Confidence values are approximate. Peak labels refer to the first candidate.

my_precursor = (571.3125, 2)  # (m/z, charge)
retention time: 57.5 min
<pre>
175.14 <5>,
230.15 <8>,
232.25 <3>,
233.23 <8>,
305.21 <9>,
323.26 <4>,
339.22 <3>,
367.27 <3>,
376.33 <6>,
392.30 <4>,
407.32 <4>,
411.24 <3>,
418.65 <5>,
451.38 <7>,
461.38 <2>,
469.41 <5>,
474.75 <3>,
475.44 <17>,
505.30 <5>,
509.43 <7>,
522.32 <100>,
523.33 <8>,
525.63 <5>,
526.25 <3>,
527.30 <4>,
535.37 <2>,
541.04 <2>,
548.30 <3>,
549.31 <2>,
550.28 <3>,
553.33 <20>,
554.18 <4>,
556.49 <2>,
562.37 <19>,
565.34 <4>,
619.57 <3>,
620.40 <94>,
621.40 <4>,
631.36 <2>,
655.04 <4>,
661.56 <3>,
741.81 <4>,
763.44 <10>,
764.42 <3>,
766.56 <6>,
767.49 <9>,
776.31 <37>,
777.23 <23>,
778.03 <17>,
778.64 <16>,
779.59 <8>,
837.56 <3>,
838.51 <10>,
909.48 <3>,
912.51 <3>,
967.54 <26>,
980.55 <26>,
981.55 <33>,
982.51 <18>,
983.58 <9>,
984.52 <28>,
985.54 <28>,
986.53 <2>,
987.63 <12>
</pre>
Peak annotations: y1+ +R at 175.14, y4+ +FAE at 522.32, b1+ +(+304.21)-S at 392.30, b3+ +LD at 620.40, b4+ +F at 767.49, b5+ +A at 838.51, b6+ +E at 967.54, parent-H2O++ at 562.37, y4+ isotope at 523.33, b3+ isotope at 621.40
Peptide call: (+304.21)-SLDFAER - fairly confident, 95%
Calculated monoisotopic mass: 1140.6100 Da
Cleavages seen: 5 of 6
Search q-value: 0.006
Source protein: Large ribosomal subunit protein uL2 (RpL8, Q9V3G1)
Location: 31-37
Organism: Drosophila melanogaster

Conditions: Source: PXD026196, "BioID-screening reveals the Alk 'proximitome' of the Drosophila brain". The sample derives from Drosophila melanogaster. The study maps proteins in proximity to the receptor tyrosine kinase Alk in the Drosophila larval brain by in vivo proximity labelling with BirA*, TurboID and miniTurbo fused to endogenous Alk via CRISPR/Cas9 knock-in. Biotinylated proteins were enriched on streptavidin and quantified by multiplexed TMTpro LC-MS/MS against control brains. Proteolytic enzyme: trypsin. Instrument used: Orbitrap Fusion Lumos. Fragmentation used: CID. Fragments were measured at unit resolution, so match them within 0.5 m/z.